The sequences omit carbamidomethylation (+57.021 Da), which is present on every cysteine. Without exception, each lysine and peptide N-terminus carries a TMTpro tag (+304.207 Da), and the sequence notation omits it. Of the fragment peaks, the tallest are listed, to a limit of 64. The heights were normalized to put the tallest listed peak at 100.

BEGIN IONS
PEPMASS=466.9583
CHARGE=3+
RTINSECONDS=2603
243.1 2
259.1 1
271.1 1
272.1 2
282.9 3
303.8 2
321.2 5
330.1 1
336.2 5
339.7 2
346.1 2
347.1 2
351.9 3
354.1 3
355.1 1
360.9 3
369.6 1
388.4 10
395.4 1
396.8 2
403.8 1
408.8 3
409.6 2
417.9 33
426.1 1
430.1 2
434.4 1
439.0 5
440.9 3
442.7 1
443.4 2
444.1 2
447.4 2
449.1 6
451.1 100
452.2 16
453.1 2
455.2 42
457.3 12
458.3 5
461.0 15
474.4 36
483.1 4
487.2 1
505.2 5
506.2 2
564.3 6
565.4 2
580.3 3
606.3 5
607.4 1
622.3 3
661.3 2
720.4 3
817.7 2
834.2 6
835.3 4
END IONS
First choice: TVTNNLK via the M+1 peak (80%) / something unlisted (20%)
Observed mass: 1397.853 Da (M+1 peak)
Assignments: [(388.4, "y4-NH3++"), (396.8, "y4++"), (417.9, "b5++"), (451.1, "y1+"), (452.2, "y1+ 13C"), (461.0, "parent-H2O+++"), (474.4, "b6++"), (505.2, "b2+"), (506.2, "b2+ 13C"), (564.3, "y2+"), (565.4, "y2+ 13C"), (606.3, "b3+"), (607.4, "b3+ 13C"), (720.4, "b4+"), (834.2, "b5+")]

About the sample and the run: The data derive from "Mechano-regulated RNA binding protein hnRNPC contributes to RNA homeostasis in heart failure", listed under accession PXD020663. The sample under study is from Homo sapiens. Proteins were cut into peptides with trypsin. Instrument: Orbitrap Fusion Lumos, CID. MS2 resolution: low (0.5 m/z tolerance).